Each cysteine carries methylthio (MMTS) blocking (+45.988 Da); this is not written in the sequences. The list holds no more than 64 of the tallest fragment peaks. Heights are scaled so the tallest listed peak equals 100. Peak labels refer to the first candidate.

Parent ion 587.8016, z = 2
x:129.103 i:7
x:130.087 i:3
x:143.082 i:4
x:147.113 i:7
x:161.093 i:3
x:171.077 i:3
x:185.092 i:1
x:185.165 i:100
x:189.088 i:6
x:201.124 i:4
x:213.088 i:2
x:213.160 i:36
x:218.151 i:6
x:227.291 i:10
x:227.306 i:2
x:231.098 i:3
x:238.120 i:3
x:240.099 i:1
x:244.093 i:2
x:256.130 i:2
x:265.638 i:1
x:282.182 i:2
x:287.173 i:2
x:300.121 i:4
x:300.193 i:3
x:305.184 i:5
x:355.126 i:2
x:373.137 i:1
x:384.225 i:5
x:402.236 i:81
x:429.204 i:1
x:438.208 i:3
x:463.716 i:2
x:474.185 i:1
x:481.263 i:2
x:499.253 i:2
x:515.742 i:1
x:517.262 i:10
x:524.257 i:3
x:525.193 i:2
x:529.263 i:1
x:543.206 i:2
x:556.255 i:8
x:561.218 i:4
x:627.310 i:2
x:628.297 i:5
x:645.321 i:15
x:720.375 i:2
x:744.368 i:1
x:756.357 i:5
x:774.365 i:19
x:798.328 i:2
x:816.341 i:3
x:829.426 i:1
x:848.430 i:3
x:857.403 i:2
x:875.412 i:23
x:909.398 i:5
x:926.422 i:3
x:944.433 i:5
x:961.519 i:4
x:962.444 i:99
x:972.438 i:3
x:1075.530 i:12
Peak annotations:
y(1)-H2O: 129.103
y(1)-NH3: 130.087
y(1): 147.113
int(ST-CO): 161.093
int(ST-H2O): 171.077
int(PS): 185.092
a(2): 185.165
int(ST): 189.088
y(2)-NH3: 201.124
int(DP): 213.088
b(2): 213.160
y(2): 218.151
int(TE): 231.098
int(PSA-H2O): 238.120
int(QD): 244.093
int(PSA): 256.130
b(3)-H2O: 282.182
y(3)-H2O: 287.173
int(DPS): 300.121
b(3): 300.193
y(3): 305.184
int(EQD-H2O): 355.126
int(EQD): 373.137
y(4)-H2O: 384.225
y(4): 402.236
y(8)-H2O++: 429.204
y(8)++: 438.208
int(TEQD): 474.185
y(5)-H2O: 499.253
y(5): 517.262
y(10)-H2O++: 529.263
y(6)-H2O: 627.310
y(6)-NH3: 628.297
y(6): 645.321
y(7)-H2O: 756.357
y(7): 774.365
y(8)-H2O: 857.403
y(8): 875.412
y(9)-H2O: 944.433
y(9): 962.444
y(10): 1075.530
Best hit: VLSTEQDPSAK
Assignment confidence: 99%
PTMs: none
Monoisotopic mass: 1173.5877 Da
Error: +0.8 ppm
Matched intensity: 88%
Bonds covered: 10 of 10
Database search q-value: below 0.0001
Observed mass: 1173.589 Da
Residues whose order the peaks leave open: none

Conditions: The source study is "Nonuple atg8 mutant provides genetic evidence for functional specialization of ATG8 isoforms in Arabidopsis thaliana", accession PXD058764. The sample analysed here came from Arabidopsis thaliana. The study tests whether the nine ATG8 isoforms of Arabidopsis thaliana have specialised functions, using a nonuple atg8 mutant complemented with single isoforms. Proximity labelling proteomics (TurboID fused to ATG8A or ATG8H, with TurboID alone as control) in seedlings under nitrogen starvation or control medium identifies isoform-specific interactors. The sample: strain: Col-0; material: seedlings, 7-day-old; extract: streptavidin pull-down of biotinylated proteins, on-bead trypsin digest. Digested with trypsin. Mass spectrometer: Orbitrap Exploris 480. Fragmentation method: HCD.